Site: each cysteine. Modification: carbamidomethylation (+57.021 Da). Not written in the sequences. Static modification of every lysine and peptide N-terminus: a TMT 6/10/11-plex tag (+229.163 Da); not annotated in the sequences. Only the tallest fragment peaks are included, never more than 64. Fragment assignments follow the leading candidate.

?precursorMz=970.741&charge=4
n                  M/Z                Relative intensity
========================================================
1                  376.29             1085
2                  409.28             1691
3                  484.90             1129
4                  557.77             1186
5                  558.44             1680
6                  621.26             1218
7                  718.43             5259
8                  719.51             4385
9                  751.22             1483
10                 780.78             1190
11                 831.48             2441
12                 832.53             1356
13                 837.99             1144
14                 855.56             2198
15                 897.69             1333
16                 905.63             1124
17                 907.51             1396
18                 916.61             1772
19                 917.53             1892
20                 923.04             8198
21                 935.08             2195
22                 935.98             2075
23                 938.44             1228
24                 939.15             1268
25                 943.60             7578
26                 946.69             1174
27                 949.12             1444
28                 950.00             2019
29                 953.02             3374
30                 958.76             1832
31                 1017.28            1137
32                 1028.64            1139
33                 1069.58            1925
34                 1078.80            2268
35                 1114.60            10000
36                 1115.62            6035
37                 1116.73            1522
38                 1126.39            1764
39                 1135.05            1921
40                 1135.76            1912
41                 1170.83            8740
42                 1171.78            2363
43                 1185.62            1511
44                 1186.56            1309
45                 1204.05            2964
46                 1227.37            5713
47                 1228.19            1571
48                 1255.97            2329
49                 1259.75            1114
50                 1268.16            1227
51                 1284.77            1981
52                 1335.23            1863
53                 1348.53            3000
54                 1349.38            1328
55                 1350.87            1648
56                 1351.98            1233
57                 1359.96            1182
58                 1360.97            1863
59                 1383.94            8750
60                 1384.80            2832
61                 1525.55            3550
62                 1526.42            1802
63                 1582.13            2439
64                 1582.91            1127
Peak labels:
y_3 409.28
y_5 621.26
y_6 718.43
y_7 831.48
y_10 1114.60
y_10(2+) 557.77
y_11 1185.62
b_6 855.56
b_17(2+) 1078.80
b_18(2+) 1135.05
b_19(2+) 1170.83
b_20(2+) 1227.37
b_21(2+) 1255.97
b_23(2+) 1348.53
b_24(2+) 1383.94
b_27(2+) 1525.55
b_28(2+) 1582.13
b_17-H2O(2+) 1069.58
y_7 M+1 832.53
y_11 M+1 1186.56
Candidates, best first:
1. DVNPSILFSSQQEHQDTLALGGQAPADLPPDHPR (0.99)
PTMs: only the fixed ones
Explained intensity: 43%
Backbone bonds with an ion: 12 of 33
Source protein: Auxilin (Dnajc6, Q80TZ3)
Species: Mus musculus
Neutral mass: 3878.935 Da
Order not fixed by the main ion series: D1-I6, L7-T17, G22-Q23, P25-D27, P30-D31, H32-R34

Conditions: The sample was obtained from Mus musculus. Protein cleavage by trypsin. Fragmentation was carried out by CID, with Orbitrap Fusion Lumos as the instrument. Expect fragment mass errors of up to 0.5 m/z.